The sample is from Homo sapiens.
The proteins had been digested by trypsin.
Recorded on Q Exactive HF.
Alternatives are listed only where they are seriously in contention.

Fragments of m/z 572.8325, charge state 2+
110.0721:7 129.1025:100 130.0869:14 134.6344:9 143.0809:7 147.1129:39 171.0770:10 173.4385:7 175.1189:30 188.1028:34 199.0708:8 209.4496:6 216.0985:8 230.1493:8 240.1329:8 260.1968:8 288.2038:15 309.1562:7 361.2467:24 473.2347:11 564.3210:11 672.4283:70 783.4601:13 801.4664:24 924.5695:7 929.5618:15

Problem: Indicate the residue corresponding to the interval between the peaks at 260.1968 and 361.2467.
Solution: The gap amounts to 101.0499; the matching residue is threonine (T) at residue mass 101.0477.

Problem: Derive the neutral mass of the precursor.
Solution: With 1.00728 as the proton mass, (m/z − 1.00728) × 2 = 1143.650 Da.

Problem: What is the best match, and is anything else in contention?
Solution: NTKEPTLTLK, probability 0.99

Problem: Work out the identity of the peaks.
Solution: y1-H2O (129.10) | y1-NH3 (130.09) | y1 (147.11) | a2 (188.10) | b2-NH3 (199.07) | b2 (216.10) | internal TK (230.15) | y2 (260.20) | y3 (361.25) | b4 (473.23) | precursor-NH3^2 (564.32) | y6 (672.43) | y7-H2O (783.46) | y7 (801.47) | y8 (929.56)

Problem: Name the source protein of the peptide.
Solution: Spermatid perinuclear RNA-binding protein (STRBP, Q96SI9), residues 152 to 161.

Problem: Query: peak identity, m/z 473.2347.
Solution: m/z 473.2347 is b4: the first 4 residues (NTKE), charge 1+.